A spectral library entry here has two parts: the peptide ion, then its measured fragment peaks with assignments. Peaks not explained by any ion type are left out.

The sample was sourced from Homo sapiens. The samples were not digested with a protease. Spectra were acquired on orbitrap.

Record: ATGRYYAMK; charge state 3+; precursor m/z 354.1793
74.061 [22] y(1)++
84.082 [62] immonium K-NH3
104.053 [21] immonium M
129.103 [100] y(1)-H2O
130.087 [43] y(1)-NH3
136.076 [49] immonium Y
145.097 [30] a(2)
147.113 [60] y(1)
173.092 [16] b(2)
278.153 [15] y(2)
349.194 [6] y(3)
712.342 [32] b(6)
888.441 [60] y(7)
989.488 [58] y(8)
Est. probability: 99%

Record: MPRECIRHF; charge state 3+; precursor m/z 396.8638
86.097 [13] immonium L/I
104.053 [15] immonium M
110.072 [6] immonium H
120.081 [13] immonium F
166.087 [4] y(1)
254.161 [2] PR internal
303.145 [2] y(2)
755.398 [5] PRECIR internal
886.442 [7] b(7)
960.483 [3] y(7)
995.503 [3] a(8)
1023.498 [3] b(8)
1040.511 [12] y(8)-NH3
1057.537 [100] y(8)
Est. probability: 99%

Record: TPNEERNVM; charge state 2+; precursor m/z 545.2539
84.045 [4] immonium E-H2O
87.056 [5] immonium N
102.056 [2] immonium E
104.054 [7] immonium M
150.059 [15] y(1)
171.113 [21] a(2)
181.098 [1] b(2)-H2O
199.108 [15] b(2)
212.103 [7] PN internal
485.722 [1] y(8)-H2O++
519.269 [3] y(4)
536.248 [3] parent-H2O++
648.315 [16] y(5)
740.330 [10] PNEERN internal
759.342 [1] y(6)-H2O
777.357 [33] y(6)
841.382 [25] b(7)
874.375 [6] y(7)-NH3
891.401 [73] y(7)
940.453 [11] b(8)
971.429 [11] y(8)-NH3
988.454 [100] y(8)
1089.495 [22] parent
Est. probability: 99%

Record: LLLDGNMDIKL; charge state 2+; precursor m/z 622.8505
86.097 [100] immonium L/I
132.102 [6] y(1)
199.181 [82] a(2)
227.176 [47] b(2)
229.120 [2] LD internal
242.187 [3] y(2)-H2O
260.198 [14] y(2)
287.099 [2] DGN internal
361.117 [2] NMD internal
373.283 [11] y(3)
418.140 [4] DGNM internal
488.308 [4] y(4)
619.344 [2] y(5)
790.414 [24] y(7)
905.440 [38] y(8)
1018.525 [77] y(9)
1131.619 [7] y(10)
Est. probability: 99%

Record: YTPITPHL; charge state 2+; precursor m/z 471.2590
70.066 [29] immonium P
86.097 [41] immonium L/I
110.072 [6] immonium H
132.102 [15] y(1)
136.076 [42] immonium Y
183.149 [16] PI-CO internal
211.144 [7] PI internal
235.119 [5] PH internal
237.124 [40] a(2)
265.118 [11] b(2)
269.161 [24] y(2)
330.197 [2] y(6)-H2O++
366.215 [26] y(3)
467.262 [7] y(4)
580.343 [6] y(5)
677.397 [100] y(6)
Est. probability: 99%